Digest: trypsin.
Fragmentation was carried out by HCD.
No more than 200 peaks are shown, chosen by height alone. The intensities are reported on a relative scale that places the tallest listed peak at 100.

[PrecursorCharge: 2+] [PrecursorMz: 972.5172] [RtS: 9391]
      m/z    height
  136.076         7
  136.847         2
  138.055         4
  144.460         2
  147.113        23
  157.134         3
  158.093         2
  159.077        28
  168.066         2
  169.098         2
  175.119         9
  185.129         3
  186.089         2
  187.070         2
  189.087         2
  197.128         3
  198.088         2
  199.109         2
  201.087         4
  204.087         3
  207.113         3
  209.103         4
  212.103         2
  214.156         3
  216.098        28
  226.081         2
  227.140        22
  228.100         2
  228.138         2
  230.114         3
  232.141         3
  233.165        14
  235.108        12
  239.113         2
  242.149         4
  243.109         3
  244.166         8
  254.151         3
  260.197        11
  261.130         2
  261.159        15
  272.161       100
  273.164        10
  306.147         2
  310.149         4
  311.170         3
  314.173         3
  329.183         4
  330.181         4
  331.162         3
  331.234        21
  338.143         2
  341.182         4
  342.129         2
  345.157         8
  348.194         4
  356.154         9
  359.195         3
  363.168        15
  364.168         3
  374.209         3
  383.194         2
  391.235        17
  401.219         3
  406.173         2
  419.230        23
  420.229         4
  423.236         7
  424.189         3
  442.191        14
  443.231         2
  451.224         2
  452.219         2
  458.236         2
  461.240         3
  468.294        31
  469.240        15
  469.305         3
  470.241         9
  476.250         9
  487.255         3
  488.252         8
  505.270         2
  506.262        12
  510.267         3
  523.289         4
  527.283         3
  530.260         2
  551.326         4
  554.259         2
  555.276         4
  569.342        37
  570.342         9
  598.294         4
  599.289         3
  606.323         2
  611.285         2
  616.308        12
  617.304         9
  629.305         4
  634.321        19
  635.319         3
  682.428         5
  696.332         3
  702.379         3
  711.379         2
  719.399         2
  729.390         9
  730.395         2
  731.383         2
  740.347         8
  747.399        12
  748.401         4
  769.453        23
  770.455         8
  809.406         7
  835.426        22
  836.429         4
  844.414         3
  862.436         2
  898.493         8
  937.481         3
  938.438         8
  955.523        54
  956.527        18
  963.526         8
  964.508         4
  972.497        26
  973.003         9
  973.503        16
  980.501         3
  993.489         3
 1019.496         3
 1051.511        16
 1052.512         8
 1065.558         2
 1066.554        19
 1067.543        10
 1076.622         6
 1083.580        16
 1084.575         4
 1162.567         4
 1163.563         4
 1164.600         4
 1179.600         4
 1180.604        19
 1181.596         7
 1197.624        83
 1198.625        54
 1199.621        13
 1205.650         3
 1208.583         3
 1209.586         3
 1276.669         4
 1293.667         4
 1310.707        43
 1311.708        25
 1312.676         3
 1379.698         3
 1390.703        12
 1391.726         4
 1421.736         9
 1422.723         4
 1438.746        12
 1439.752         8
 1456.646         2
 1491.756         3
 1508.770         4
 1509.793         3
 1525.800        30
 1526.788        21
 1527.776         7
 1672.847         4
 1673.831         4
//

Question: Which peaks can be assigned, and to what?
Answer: 1197.624 -> y11, 1198.625 -> y11+i, 955.523 -> y9, 1310.707 -> y12, 569.342 -> y5, 468.294 -> y4, 159.077 -> internal GE-CO, 1311.708 -> y12+i, 419.230 -> internal SLFA, 769.453 -> y7, 147.113 -> y1, 331.234 -> y3, 1066.554 -> y10-NH3, 1180.604 -> y11-NH3, 634.321 -> b6, 956.527 -> y9+i, 1083.580 -> y10, 261.159 -> internal LF, 233.165 -> internal LF-CO, 1199.621 -> y11+2i, 506.262 -> b5, 747.399 -> b7, 616.308 -> b6-H2O, 260.197 -> y2, 570.342 -> y5+i, 729.390 -> b7-H2O, 1421.736 -> y13-NH3, 770.455 -> y7+i, 488.252 -> b5-H2O, 898.493 -> y8, 423.236 -> internal ITHA, 682.428 -> y6, 348.194 -> internal SLF, 242.149 -> internal QI, 209.103 -> internal HA, 748.401 -> b7+i, 420.229 -> internal SLFA+i, 1084.575 -> y10+i, 330.181 -> internal SLF-H2O, 310.149 -> internal THA, 551.326 -> y5-H2O, 635.319 -> b6+i, 243.109 -> internal NQ, 844.414 -> b8-NH3, 185.129 -> internal AL, 1509.793 -> y14, 157.134 -> internal AL-CO, 214.156 -> internal QI-CO, 187.070 -> internal GE, 730.395 -> b7-H2O+i, 606.323 -> a6, 239.113 -> internal TH, 711.379 -> y13-NH3²⁺, 158.093 -> internal QG-CO, 186.089 -> internal QG

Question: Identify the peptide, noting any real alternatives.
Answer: SSLFAQINQGESITHALK - 0.99

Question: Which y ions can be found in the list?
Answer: y1, y2, y3, y4, y5, y6, y7, y8, y9, y10, y11, y12 and y14.